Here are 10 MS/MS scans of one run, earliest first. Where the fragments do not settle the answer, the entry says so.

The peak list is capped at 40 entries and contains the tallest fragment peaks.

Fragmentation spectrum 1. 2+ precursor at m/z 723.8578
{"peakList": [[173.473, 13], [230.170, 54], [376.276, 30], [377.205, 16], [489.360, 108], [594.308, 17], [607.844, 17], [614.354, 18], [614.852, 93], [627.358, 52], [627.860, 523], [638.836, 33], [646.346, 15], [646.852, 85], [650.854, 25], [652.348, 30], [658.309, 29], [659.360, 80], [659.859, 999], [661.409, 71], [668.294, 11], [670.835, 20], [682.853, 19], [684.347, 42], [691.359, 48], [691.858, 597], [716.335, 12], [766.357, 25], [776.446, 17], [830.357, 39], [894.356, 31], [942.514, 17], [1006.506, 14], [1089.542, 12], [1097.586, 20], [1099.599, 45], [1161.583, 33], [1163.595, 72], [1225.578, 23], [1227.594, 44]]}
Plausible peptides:
1. [TMT6plex]-M[Oxidation]MM[Dioxidation]DGDLK[TMT6plex] (long shot, 25%)
2. [TMT6plex]-M[Oxidation]M[Dioxidation]MDGDLK[TMT6plex] (long shot, 10%)
Precursor neutral mass: 1445.701 Da
Interpreted peaks (first sequence):
376.276  y1
489.360  y2
661.409  y4
377.205  b1
894.356  b6-CH4SO
691.858  parent-CH4SO^2
230.170  tag ion

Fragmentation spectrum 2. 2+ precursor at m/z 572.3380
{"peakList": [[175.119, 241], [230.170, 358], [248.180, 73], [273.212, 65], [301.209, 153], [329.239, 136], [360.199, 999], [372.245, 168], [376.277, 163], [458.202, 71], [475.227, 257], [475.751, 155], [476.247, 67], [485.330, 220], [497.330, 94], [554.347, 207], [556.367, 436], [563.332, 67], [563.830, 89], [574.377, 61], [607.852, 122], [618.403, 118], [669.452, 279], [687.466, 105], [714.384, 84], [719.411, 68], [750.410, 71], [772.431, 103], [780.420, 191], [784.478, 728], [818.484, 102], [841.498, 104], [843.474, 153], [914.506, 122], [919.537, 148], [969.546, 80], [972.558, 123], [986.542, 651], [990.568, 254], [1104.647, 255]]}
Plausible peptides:
1. [TMT6plex]-AALALN[Deamidated]GQR (near certain, 99%)
Modifications: a TMT 6/10/11-plex tag on the N-terminus and deamidation on N6; Backbone bonds with an ion: 8 of 8; Source protein: RRM domain-containing protein (CHLRE_16g659150v5, A0A2K3CTF1); Precursor neutral mass: 1142.661 Da
Interpreted peaks:
175.119  y1
360.199  y3
475.227  y4
772.431  y7
843.474  y8
301.209  b1
372.245  b2
485.330  b3
556.367  b4
669.452  b5
784.478  b6
841.498  b7
458.202  y4-NH3
273.212  a1
563.332  parent-H2O^2
563.830  parent-NH3^2
230.170  tag ion

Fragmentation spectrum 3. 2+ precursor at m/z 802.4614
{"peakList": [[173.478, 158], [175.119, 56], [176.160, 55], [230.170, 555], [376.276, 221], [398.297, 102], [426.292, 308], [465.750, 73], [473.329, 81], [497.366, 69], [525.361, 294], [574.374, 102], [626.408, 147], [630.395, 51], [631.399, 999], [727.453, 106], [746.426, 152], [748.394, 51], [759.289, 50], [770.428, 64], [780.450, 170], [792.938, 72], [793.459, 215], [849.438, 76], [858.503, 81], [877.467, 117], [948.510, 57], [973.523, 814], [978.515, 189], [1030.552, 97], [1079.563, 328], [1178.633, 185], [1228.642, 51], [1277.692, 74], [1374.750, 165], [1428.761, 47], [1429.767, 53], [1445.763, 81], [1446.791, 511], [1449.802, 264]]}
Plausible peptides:
1. [TMT6plex]-PVVTTMDGPTK[TMT6plex] (near certain, 99%)
Modifications: a TMT 6/10/11-plex tag on the N-terminus and a TMT 6/10/11-plex tag on K11; Backbone bonds with an ion: 9 of 10; Precursor neutral mass: 1602.908 Da
Interpreted peaks:
376.276  y1
574.374  y3
631.399  y4
746.426  y5
877.467  y6
978.515  y7
1079.563  y8
1178.633  y9
1277.692  y10
426.292  b2
525.361  b3
626.408  b4
727.453  b5
858.503  b6
973.523  b7
1030.552  b8
1228.642  b10
398.297  a2
497.366  a3
793.459  parent-H2O^2
230.170  tag ion

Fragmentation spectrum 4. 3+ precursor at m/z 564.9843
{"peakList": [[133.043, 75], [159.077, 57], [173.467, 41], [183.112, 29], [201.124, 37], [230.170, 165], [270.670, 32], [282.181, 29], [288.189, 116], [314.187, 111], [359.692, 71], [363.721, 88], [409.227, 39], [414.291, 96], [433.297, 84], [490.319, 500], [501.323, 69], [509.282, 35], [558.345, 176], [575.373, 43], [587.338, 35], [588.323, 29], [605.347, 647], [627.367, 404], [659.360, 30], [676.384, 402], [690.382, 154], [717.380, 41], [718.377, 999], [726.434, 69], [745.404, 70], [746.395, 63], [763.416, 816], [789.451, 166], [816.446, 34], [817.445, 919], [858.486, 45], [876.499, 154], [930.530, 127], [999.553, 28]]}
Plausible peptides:
1. [TMT6plex]-AISGC[Carbamidomethyl]VLSAD[Carbamidomethyl]GK[TMT6plex] (toss-up, 50%)
Precursor neutral mass: 1691.931 Da
Interpreted peaks:
433.297  y2
605.347  y3
676.384  y4
763.416  y5
876.499  y6
414.291  b2
501.323  b3
558.345  b4
718.377  b5
817.445  b6
930.530  b7
587.338  y3-H2O
588.323  y3-NH3
659.360  y4-NH3
745.404  y5-H2O
746.395  y5-NH3
858.486  y6-H2O
999.553  b8-H2O
690.382  a5
789.451  a6
159.077  internal-SA
183.112  internal-IS-H2O
201.124  internal-IS
133.043  imm(C(cam))
230.170  tag ion

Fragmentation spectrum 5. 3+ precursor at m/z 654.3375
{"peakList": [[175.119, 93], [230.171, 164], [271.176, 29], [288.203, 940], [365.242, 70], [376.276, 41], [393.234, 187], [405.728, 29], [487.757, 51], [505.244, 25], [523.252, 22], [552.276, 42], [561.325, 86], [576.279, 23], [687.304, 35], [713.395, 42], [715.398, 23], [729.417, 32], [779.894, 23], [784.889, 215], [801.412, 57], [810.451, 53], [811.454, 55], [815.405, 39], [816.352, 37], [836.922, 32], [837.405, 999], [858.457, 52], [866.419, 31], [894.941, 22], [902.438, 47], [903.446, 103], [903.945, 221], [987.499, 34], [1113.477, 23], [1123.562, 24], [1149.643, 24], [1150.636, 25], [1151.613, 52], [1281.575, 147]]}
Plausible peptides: no reliable match
Precursor neutral mass: 1959.991 Da

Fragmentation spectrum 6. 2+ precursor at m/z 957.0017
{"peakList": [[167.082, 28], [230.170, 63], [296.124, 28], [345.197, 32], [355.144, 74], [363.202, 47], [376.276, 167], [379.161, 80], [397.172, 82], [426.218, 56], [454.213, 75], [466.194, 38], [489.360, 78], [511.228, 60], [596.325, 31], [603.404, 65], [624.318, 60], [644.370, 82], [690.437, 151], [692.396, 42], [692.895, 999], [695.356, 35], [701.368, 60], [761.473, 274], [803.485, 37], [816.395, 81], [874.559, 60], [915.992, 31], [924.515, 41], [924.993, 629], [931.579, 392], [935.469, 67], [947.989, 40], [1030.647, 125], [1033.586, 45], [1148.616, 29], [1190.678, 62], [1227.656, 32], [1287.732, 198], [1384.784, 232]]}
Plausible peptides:
1. [TMT6plex]-DLQDDFM[Oxidation]GGAEIK[TMT6plex] (likely, 65%)
Precursor neutral mass: 1911.989 Da
Interpreted peaks:
376.276  y1
489.360  y2
803.485  y6
345.197  b1
701.368  b4
816.395  b5
1033.586  y8-CH4SO
1148.616  y9-CH4SO
924.993  parent-CH4SO^2
947.989  parent-H2O^2
230.170  tag ion

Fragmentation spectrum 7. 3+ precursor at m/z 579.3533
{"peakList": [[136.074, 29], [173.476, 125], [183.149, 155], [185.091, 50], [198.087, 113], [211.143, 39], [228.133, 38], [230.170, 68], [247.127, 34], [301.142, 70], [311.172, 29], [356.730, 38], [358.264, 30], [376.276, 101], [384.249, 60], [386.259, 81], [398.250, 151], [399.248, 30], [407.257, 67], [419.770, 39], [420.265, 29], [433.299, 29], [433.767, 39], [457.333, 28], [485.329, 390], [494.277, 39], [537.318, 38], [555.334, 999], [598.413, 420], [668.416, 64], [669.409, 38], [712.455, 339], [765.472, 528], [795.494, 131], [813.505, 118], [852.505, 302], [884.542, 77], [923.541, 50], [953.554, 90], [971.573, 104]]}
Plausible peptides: unassigned
Precursor neutral mass: 1735.038 Da

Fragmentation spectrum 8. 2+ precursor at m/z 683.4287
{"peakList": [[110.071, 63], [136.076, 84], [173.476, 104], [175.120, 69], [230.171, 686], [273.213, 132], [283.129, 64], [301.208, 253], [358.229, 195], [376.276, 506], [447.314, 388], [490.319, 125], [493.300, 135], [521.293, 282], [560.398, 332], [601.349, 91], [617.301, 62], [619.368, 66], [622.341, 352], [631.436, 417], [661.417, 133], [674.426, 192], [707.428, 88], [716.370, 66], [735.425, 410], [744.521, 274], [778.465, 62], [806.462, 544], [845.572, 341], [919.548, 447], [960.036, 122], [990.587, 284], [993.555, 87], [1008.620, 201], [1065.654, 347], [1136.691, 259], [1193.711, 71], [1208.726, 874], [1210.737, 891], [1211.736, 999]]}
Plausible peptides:
1. [TMT6plex]-AGYTLALAK[TMT6plex] (near certain, 99%)
Modifications: a TMT 6/10/11-plex tag on the N-terminus and a TMT 6/10/11-plex tag on K9; Backbone bonds with an ion: 8 of 8; Precursor neutral mass: 1364.843 Da
Interpreted peaks:
376.276  y1
447.314  y2
560.398  y3
631.436  y4
744.521  y5
845.572  y6
1065.654  y8
301.208  b1
358.229  b2
521.293  b3
622.341  b4
735.425  b5
806.462  b6
919.548  b7
990.587  b8
273.213  a1
493.300  a3
707.428  a5
778.465  a6
674.426  parent-H2O^2
136.076  imm(Y)
230.171  tag ion

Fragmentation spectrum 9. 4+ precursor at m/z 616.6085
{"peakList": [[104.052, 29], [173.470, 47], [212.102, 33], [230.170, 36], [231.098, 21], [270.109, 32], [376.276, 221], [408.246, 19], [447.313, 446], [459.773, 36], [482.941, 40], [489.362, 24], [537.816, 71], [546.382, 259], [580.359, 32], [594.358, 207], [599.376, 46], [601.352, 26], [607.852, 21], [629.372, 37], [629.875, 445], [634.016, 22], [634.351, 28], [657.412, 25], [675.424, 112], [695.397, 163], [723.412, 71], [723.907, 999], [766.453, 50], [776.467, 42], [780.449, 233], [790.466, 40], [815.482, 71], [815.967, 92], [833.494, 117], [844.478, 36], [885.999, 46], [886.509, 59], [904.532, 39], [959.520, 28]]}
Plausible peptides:
1. [TMT6plex]-K[TMT6plex]ESDVGLAMGIAGTEVAK[TMT6plex] (near certain, 99%)
Modifications: a TMT 6/10/11-plex tag on the N-terminus, a TMT 6/10/11-plex tag on K1 and a TMT 6/10/11-plex tag on K18; Backbone bonds with an ion: 13 of 17; Precursor neutral mass: 2462.405 Da
Interpreted peaks:
376.276  y1
447.313  y2
546.382  y3
675.424  y4
776.467  y5
833.494  y6
904.532  y7
459.773  b4^2
537.816  b6^2
594.358  b7^2
629.875  b8^2
695.397  b9^2
723.907  b10^2
780.449  b11^2
815.967  b12^2
844.478  b13^2
959.520  b15^2
657.412  y4-H2O
815.482  y6-H2O
408.246  y6-H2O^2
885.999  b14-H2O^2
231.098  internal-TE
104.052  imm(M)
230.170  tag ion
886.509  b14-H2O^2 iso1

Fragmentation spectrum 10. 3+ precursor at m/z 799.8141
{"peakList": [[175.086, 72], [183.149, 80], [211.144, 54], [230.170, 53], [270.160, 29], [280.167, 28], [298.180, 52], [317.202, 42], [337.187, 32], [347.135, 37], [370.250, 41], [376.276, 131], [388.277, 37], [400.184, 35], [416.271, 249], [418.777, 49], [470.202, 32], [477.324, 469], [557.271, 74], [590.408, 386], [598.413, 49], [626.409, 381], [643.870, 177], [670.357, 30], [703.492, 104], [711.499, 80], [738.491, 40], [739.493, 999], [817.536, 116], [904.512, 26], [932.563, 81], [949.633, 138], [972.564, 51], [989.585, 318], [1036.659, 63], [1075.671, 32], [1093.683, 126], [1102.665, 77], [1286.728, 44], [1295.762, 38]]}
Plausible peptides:
1. [TMT6plex]-SVPILPISGW[Oxidation]LGDNLITK[TMT6plex] (very likely, 90%)
Modifications: a TMT 6/10/11-plex tag on the N-terminus, oxidation on W10 and a TMT 6/10/11-plex tag on K18; Backbone bonds with an ion: 15 of 17; Precursor neutral mass: 2396.420 Da
Interpreted peaks:
376.276  y1
477.324  y2
590.408  y3
703.492  y4
817.536  y5
932.563  y6
989.585  y7
1102.665  y8
317.202  b1
416.271  b2
626.409  b4
739.493  b5
949.633  b7
1036.659  b8
1093.683  b9
1295.762  b10
972.564  y7-NH3
1286.728  y9-H2O
643.870  y9-H2O^2
1075.671  b9-H2O
388.277  a2
598.413  a4
711.499  a5
183.149  internal-PI-CO
211.144  internal-PI
347.135  internal-SGW[Oxidation]
400.184  internal-LGDN
557.271  internal-PISGW[Oxidation]
670.357  internal-PISGW[Oxidation]L
230.170  tag ion

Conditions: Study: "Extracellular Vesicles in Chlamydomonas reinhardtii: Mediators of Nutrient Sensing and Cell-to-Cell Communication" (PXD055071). Sample source (organism): Chlamydomonas reinhardtii. Experimental condition: material: extracellular vesicles from culture medium. The digesting enzyme was trypsin. Which instrument and fragmentation? Orbitrap Fusion and HCD.